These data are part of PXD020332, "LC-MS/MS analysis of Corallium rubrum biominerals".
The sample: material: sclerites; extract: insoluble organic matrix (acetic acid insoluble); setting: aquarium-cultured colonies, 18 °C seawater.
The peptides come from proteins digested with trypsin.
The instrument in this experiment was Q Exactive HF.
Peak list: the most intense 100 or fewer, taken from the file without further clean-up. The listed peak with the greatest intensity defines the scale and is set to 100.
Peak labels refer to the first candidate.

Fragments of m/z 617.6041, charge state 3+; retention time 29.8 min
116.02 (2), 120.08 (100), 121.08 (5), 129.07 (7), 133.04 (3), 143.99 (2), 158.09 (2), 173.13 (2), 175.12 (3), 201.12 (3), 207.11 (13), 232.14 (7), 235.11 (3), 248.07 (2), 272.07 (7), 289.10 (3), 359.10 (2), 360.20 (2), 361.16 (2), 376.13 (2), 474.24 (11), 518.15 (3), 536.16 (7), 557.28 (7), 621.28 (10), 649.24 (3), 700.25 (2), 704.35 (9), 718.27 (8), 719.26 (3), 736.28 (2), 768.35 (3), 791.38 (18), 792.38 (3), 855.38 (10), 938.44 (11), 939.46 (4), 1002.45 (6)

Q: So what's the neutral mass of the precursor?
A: From (m/z − 1.00728) × 3 we get 1849.790 Da.

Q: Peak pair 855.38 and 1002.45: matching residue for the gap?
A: The residue mass of phenylalanine (F) is 147.07, which matches the gap of 147.07.

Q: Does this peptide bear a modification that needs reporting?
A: Yes, the peptide has carbamidomethylation on C2, carbamidomethylation on C4 and oxidation on M11.

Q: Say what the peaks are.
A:
| m/z | ion |
|---|---|
| 175.12 | y1 |
| 232.14 | y2 |
| 360.20 | y3 |
| 474.24 | y4 |
| 621.28 | y5 |
| 768.35 | y6 |
| 855.38 | y7 |
| 1002.45 | y8 |
| 289.10 | b2 |
| 376.13 | b3 |
| 536.16 | b4 |
| 649.24 | b5 |
| 736.28 | b6 |
| 158.09 | y1-NH3 |
| 557.28 | y5-CH4SO |
| 704.35 | y6-CH4SO |
| 791.38 | y7-CH4SO |
| 938.44 | y8-CH4SO |
| 272.07 | b2-NH3 |
| 359.10 | b3-NH3 |
| 518.15 | b4-H2O |
| 718.27 | b6-H2O |
| 719.26 | b6-NH3 |
| 173.13 | internal-IS-CO |
| 201.12 | internal-IS |
| 207.11 | internal-FS-CO |
| 235.11 | internal-FS |
| 248.07 | internal-C(cam)S |
| 361.16 | internal-SC(cam)I |
| 120.08 | immonium F |
| 133.04 | immonium C(cam) |
| 121.08 | immonium F 13C |
| 792.38 | y7-CH4SO 13C |

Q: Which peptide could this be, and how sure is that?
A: QC(cam)SC(cam)ISIFSFM(ox)NQGR (prob. 0.99)

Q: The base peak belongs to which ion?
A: Ion: immonium F. m/z: 120.08. Corresponds to the immonium ion of phenylalanine.

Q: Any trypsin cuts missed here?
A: None.

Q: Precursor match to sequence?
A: Against the calculated m/z of 617.6043, the error is -0.3 ppm.

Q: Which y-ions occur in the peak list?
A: y1, y2, y3, y4, y5, y6, y7 and y8.